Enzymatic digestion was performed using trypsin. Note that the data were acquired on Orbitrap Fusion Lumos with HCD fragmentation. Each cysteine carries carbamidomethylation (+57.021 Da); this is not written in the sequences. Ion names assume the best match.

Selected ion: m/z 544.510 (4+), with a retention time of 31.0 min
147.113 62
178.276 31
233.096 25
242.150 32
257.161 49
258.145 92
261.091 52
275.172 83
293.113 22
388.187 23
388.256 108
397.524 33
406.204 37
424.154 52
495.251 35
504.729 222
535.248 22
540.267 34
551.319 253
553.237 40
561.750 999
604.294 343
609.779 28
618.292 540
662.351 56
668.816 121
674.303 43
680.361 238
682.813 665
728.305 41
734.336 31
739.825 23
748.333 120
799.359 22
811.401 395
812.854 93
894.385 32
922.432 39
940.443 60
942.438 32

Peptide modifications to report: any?
No.

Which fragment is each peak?
y1 147.113; y2 275.172; y3 388.256; y4 551.319; y5 680.361; y6 811.401; y6²⁺ 406.204; y7 940.443; b8²⁺ 504.729; b9²⁺ 561.750; b10²⁺ 618.292; b11²⁺ 682.813; b12²⁺ 748.333; b13²⁺ 812.854; b14²⁺ 894.385; y2-H2O 257.161; y2-NH3 258.145; y5-H2O 662.351; y7-H2O 922.432; b9-NH3²⁺ 553.237; b10-NH3²⁺ 609.779; b11-NH3²⁺ 674.303; b12-NH3²⁺ 739.825; int. EM-CO 233.096; int. LQ 242.150; int. EM 261.091; int. EY 293.113; int. MEY 424.154

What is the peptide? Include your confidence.
SSNRERYDNLEMEYLQK, 99%

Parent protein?
Nuclear pore complex protein Nup133 (NUP133, Q8WUM0, Homo sapiens), residues 826 to 842.